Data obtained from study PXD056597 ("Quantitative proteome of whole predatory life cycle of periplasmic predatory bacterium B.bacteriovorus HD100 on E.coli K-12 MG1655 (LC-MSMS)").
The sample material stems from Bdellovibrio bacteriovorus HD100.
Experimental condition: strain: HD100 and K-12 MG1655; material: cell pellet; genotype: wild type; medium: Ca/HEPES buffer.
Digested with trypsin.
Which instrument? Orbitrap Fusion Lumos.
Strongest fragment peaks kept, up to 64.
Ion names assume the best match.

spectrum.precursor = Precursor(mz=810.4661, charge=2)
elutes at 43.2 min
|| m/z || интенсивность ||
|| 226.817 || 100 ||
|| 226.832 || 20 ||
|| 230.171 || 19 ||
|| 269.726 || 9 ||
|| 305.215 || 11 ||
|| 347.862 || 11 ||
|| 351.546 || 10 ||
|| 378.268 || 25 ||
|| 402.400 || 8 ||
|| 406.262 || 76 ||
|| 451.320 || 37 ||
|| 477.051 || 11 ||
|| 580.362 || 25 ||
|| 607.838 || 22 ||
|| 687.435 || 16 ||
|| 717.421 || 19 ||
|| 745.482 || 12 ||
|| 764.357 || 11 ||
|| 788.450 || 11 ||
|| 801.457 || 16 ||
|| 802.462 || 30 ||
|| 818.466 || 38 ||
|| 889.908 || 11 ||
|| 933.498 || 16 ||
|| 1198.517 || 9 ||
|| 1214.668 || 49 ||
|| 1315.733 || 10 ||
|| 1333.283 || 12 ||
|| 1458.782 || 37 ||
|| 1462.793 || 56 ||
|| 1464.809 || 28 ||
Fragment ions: 451.320 [y1], 580.362 [y2], 717.421 [y3], 818.466 [y4], 933.498 [y5], 1214.668 [y8], 607.838 [y8(2+)], 406.262 [b1], 687.435 [b4], 802.462 [b5], 378.268 [a1], 801.457 [p-H2O(2+)], 305.215 [intact tag]
Hits:
#1 (tmtpro)-TPLADTHEK(tmtpro), probability 99%
Monoisotopic mass: 1618.9176 Da
Precursor error: +0.0 ppm
Bond coverage: 6 of 8
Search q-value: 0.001
From protein: Aminomethyltransferase (gcvT, Q6MQ03)
Neutral mass: 1618.918 Da
Order not shown by the fragments: P2-A4